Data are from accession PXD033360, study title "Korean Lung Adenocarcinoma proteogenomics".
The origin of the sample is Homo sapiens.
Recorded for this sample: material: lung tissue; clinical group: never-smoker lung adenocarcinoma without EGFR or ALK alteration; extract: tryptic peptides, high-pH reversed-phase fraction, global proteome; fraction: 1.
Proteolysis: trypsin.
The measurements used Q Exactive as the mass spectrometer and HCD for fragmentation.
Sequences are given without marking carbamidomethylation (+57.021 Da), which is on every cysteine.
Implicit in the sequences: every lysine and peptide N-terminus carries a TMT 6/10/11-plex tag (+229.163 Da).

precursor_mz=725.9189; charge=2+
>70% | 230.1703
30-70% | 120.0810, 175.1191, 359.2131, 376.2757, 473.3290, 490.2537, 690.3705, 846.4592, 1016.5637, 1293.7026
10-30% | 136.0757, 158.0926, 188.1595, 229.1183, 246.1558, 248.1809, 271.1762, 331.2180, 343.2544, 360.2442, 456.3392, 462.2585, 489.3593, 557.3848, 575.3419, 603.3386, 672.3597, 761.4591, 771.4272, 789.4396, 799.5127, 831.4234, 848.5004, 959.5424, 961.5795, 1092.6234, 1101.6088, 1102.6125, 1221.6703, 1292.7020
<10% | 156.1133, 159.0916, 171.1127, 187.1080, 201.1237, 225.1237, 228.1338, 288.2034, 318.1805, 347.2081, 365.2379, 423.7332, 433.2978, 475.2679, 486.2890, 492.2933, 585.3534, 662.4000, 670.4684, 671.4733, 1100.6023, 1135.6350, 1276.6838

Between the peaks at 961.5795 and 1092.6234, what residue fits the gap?
Peak-to-peak difference 131.0439; matches methionine (M), residue mass 131.0405.

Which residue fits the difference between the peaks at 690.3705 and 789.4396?
gap=99.0691; residue=valine (V); residue mass=99.0684

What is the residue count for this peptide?
Its length is 11 residues.

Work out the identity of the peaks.
immonium F	120.0810
y1-17	158.0926
internal-GL	171.1127
y1	175.1191
internal-SV	187.1080
internal-LS	201.1237
internal-GLG	228.1338
tag ion	230.1703
y2-17	271.1762
y2	288.2034
internal-LGF	318.1805
a1	331.2180
b1	359.2131
a2	462.2585
y4-17	475.2679
b2	490.2537
y4	492.2933
a3	575.3419
b3	603.3386
y6	662.4000
b4-18	672.3597
b4	690.3705
b5-18	771.4272
b5	789.4396
b6	846.4592
y8	848.5004
b7	959.5424
y9	961.5795
b8	1016.5637
y10	1092.6234

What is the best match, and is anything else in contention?
  EMLSVGLGFLR 99%

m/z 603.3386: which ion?
At m/z 603.3386 the ion is b3, which denotes the first 3 residues (EML), charge 1+.